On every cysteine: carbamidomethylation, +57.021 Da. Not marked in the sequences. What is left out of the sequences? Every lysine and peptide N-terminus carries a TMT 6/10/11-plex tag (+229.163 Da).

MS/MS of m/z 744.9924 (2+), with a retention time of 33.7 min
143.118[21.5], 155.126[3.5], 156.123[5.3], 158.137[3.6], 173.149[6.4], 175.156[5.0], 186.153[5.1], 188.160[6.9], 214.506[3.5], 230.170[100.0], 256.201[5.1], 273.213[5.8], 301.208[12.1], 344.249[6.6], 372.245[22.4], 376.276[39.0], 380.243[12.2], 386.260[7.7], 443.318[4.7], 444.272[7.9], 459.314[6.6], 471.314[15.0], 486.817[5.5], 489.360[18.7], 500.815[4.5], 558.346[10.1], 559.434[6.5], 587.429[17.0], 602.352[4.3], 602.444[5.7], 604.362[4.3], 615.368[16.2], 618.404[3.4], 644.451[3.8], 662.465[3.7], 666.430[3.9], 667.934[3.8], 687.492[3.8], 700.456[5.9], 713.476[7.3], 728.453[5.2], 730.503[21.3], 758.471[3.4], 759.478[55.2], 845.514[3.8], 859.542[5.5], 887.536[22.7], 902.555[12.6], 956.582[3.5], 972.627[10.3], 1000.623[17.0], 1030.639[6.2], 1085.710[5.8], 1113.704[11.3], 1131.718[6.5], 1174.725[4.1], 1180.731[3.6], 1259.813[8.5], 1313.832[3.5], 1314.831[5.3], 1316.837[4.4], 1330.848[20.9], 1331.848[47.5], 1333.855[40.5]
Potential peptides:
1. KGDQILK | 99%
Modified residues: only the fixed ones; Bond coverage: 6 of 6; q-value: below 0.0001; Source protein: Titin (Ttn, A2ASS6); Position in protein: 22890-22896; Order taken from the database: none
Peak annotations:
230.170  intact tag
376.276  y1+
444.272  b4++
489.360  y2+
500.815  b5++
559.434  a1+
587.429  b1+
602.444  y3+
644.451  b2+
713.476  y4-NH3+
730.503  y4+
759.478  b3+
859.542  a4+
887.536  b4+
902.555  y6+
972.627  a5+
1000.623  b5+
1085.710  a6+
1113.704  b6+

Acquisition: Species sampled: Mus musculus. Conditions of this sample: material: skeletal muscle. Digestion of the proteins employed trypsin. Source instrument: Q Exactive HF.